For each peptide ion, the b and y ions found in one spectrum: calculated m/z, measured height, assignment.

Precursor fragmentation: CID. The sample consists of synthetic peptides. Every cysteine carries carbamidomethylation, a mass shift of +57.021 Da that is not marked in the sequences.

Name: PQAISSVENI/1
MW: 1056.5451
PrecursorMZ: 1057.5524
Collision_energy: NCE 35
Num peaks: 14
297.156 9 b3
375.187 2 y3
410.240 61 b4
474.256 2 y4
497.272 44 b5
561.288 3 y5
584.304 11 b6
648.320 25 y6
683.372 38 b7
761.404 21 y7
812.415 70 b8
832.441 15 y8
926.458 100 b9
960.500 2 y9

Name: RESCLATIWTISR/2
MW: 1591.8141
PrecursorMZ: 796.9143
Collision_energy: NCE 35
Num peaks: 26
409.695 5 b7++
466.237 5 b8++
476.283 10 y4
530.811 5 y9++
533.214 10 b4
559.277 10 b9++
609.800 5 b10++
646.298 14 b5
654.342 10 y11++
662.362 19 y5
666.342 5 b11++
717.335 19 b6
718.864 10 y12++
775.446 100 y6
818.383 19 b7
876.494 19 y7
931.467 62 b8
947.531 29 y8
1060.615 19 y9
1117.546 29 b9
1218.594 24 b10
1220.646 10 y10
1307.678 38 y11
1331.678 19 b11
1418.710 29 b12
1436.720 38 y12

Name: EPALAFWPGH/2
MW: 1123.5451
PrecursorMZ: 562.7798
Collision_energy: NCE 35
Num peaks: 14
213.098 3 y2
310.151 64 y3
411.224 3 b4
414.214 2 y7++
449.732 11 y8++
482.261 5 b5
496.230 72 y4
498.259 2 y9++
629.329 4 b6
643.299 100 y5
714.336 66 y6
815.409 6 b7
827.420 4 y7
898.457 3 y8

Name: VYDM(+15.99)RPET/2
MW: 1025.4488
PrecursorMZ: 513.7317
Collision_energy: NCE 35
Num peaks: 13
263.139 24 b2
346.161 6 y3
378.166 8 b3
382.666 5 y6++
454.203 39 b7++
464.197 26 y7++
502.262 6 y4
525.201 1 b4
649.297 16 y5
681.302 7 b5
764.324 100 y6
907.398 5 b7
927.388 10 y7

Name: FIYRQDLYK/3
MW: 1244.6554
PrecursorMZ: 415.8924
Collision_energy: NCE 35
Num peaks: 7
261.160 7 b2
290.666 12 b4++
423.260 1 y3
493.259 100 y7++
549.801 6 y8++
550.282 5 b8++
666.346 5 y5

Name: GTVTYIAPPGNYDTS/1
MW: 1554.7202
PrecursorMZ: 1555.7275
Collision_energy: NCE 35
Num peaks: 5
753.305 4 y7
850.358 100 y8
921.395 20 y9
1197.542 2 y11
1234.610 1 b12

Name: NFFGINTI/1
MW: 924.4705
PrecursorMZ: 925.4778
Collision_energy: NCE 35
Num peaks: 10
347.193 4 y3
409.187 6 b3
460.277 2 y4
466.208 16 b4
517.298 9 y5
579.293 62 b5
664.366 64 y6
693.336 31 b6
794.383 100 b7
811.435 8 y7

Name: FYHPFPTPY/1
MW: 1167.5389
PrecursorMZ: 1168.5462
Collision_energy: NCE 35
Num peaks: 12
380.182 2 y3
448.198 40 b3
477.234 31 y4
545.251 5 b4
624.303 26 y5
692.319 73 b5
721.356 100 y6
789.372 5 b6
858.414 29 y7
890.420 22 b7
987.472 5 b8
1021.478 3 y8

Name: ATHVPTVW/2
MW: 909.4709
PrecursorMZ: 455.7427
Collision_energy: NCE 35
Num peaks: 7
205.097 50 y1
304.166 6 y2
353.698 2 b7++
409.219 11 b4
502.266 7 y4
607.320 6 b6
706.388 100 b7

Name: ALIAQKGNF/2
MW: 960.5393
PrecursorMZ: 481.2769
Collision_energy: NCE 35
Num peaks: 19
166.086 8 y1
185.128 40 b2
280.129 2 y2
298.213 35 b3
313.205 2 b6++
337.151 3 y3
341.716 1 b7++
369.250 18 b4
389.216 79 y7++
398.737 13 b8++
445.758 6 y8++
465.246 15 y4
497.308 8 b5
593.304 36 y5
625.403 3 b6
664.341 100 y6
682.425 4 b7
777.425 83 y7
796.468 19 b8

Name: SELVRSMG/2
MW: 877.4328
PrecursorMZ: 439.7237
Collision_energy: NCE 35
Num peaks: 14
207.080 2 y2
217.082 55 b2
294.112 4 y3
330.166 26 b3
331.686 16 y6++
336.687 1 b6++
396.208 2 y7++
402.208 43 b7++
429.234 15 b4
450.213 31 y4
549.281 48 y5
585.336 8 b5
662.365 100 y6
672.367 5 b6

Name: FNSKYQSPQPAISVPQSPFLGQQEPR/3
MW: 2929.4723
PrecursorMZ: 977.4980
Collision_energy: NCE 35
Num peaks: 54
401.214 2 y3
477.246 1 b4
487.756 1 y8++
529.273 3 y4
536.283 1 y9++
540.759 1 b9++
579.799 8 y10++
589.285 2 b10++
624.804 2 b11++
640.309 3 b5
657.331 3 y5
681.346 8 b12++
692.354 89 y12++
714.353 17 y6
724.862 4 b13++
741.889 9 y13++
768.367 11 b6
774.396 16 b14++
785.405 8 y14++
822.923 2 b15++
827.437 6 y7
841.947 3 y15++
855.400 12 b7
877.465 3 y16++
886.952 40 b16++
925.992 30 y17++
930.468 12 b17++
952.452 7 b8
1038.547 15 y19++
1052.529 3 b19++
1071.558 27 y9
1080.511 18 b9
1082.063 16 y20++
1109.071 6 b20++
1137.581 3 b21++
1146.093 3 y21++
1158.590 17 y10
1201.611 3 b22++
1227.624 4 y22++
1248.601 6 b11
1265.640 1 b23++
1286.649 4 y11
1291.672 2 y23++
1330.161 7 b24++
1335.188 3 y24++
1361.685 8 b12
1378.688 1 b25++
1383.702 100 y12
1392.209 1 y25++
1448.717 3 b13
1482.770 3 y13
1547.785 31 b14
1569.802 8 y14
1859.929 2 b17

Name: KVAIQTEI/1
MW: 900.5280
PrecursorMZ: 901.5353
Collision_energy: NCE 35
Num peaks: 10
299.208 1 b3
362.192 3 y3
412.292 17 b4
490.251 5 y4
540.350 21 b5
603.335 5 y5
641.398 22 b6
674.372 3 y6
770.441 100 b7
773.440 4 y7